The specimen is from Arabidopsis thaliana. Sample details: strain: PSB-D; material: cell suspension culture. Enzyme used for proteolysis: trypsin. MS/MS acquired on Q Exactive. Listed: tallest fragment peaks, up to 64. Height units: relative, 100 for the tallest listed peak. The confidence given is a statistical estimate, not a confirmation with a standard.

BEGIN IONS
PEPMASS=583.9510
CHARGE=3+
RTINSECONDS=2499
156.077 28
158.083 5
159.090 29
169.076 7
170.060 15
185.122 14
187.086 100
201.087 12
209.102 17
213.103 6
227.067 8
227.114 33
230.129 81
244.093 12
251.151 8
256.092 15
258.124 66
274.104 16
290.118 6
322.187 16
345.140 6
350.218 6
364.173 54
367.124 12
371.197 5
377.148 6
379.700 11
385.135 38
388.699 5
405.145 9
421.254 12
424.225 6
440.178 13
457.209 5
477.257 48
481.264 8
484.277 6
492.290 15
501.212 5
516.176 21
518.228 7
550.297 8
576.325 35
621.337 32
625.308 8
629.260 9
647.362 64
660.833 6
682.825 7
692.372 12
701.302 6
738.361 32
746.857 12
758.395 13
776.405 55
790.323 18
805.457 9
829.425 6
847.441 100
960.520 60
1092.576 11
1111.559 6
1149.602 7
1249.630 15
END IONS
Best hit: AWQDTGMLAEAVLHAH
P(correct): 99%
Modifications: none | Chemical formula: C77H116N22O23S | Monoisotopic mass: 1748.8304 Da | Error: +0.4 ppm | Explained intensity: 65% | Bonds covered: 11 of 15 | Specificity: one end was not made by the enzyme
Fragment annotation: y_1 at 156.077, imm W at 159.090, int AE at 201.087, y_2-H2O at 209.102, y_2 at 227.114, a_2 at 230.129, int QD at 244.093, int LH at 251.151, int DTG-H2O at 256.092, b_2 at 258.124, int DTG at 274.104, int TGM at 290.118, int LHA at 322.187, int QDT at 345.140, int VLH at 350.218, y_3 at 364.173, y_7-H2O²⁺ at 379.700, int DTGM at 405.145, int AVLH at 421.254, y_8²⁺ at 424.225, y_4 at 477.257, b_4 at 501.212, y_5 at 576.325, y_6 at 647.362, y_7-H2O at 758.395, y_7 at 776.405, b_7 at 790.323, y_8-H2O at 829.425, y_8 at 847.441, y_9 at 960.520, y_12 at 1249.630